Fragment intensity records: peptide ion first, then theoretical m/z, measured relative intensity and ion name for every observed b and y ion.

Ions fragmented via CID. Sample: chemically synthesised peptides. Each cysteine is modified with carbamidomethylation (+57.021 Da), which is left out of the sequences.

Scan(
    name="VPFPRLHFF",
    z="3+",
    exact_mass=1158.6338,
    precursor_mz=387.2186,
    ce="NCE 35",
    ions=[
    (166.086, 2, "y1"),
    (197.128, 2, "b2"),
    (299.179, 1, "b5++"),
    (313.155, 9, "y2"),
    (344.197, 1, "b3"),
    (355.721, 1, "b6++"),
    (360.203, 1, "y5++"),
    (408.729, 2, "y6++"),
    (424.250, 6, "b7++"),
    (441.250, 1, "b4"),
    (450.214, 1, "y3"),
    (482.264, 26, "y7++"),
    (497.785, 9, "b8++"),
    (530.790, 100, "y8++"),
    (563.298, 1, "y4"),
    (710.435, 1, "b6"),
    (816.452, 2, "y6"),
    (847.494, 1, "b7")
]
)

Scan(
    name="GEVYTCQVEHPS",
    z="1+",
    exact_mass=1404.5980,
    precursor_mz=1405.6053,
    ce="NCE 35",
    ions=[
    (449.203, 1, "b4"),
    (469.204, 1, "y4"),
    (550.251, 1, "b5"),
    (568.273, 1, "y5"),
    (696.331, 1, "y6"),
    (710.281, 1, "b6"),
    (838.340, 2, "b7"),
    (856.362, 2, "y7"),
    (937.408, 6, "b8"),
    (957.409, 1, "y8"),
    (1066.451, 6, "b9"),
    (1120.473, 2, "y9"),
    (1203.510, 100, "b10"),
    (1219.541, 5, "y10"),
    (1300.563, 5, "b11"),
    (1348.584, 1, "y11")
]
)

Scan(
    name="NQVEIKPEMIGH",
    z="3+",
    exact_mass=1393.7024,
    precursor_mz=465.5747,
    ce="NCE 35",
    ions=[
    (156.077, 5, "y1"),
    (213.098, 1, "y2"),
    (229.115, 1, "y4++"),
    (243.109, 26, "b2"),
    (326.182, 2, "y3"),
    (342.163, 18, "y6++"),
    (342.177, 18, "b3"),
    (356.703, 1, "b6++"),
    (405.229, 1, "b7++"),
    (406.210, 24, "y7++"),
    (457.223, 4, "y4"),
    (462.752, 1, "y8++"),
    (471.220, 2, "b4"),
    (527.273, 35, "y9++"),
    (535.271, 1, "b9++"),
    (576.808, 100, "y10++"),
    (584.304, 3, "b5"),
    (586.265, 1, "y5"),
    (620.324, 2, "b11++"),
    (640.837, 4, "y11++"),
    (683.318, 12, "y6"),
    (712.399, 1, "b6"),
    (809.452, 1, "b7"),
    (811.413, 1, "y7"),
    (924.497, 1, "y8"),
    (938.494, 1, "b8"),
    (1053.540, 1, "y9"),
    (1069.535, 1, "b9")
]
)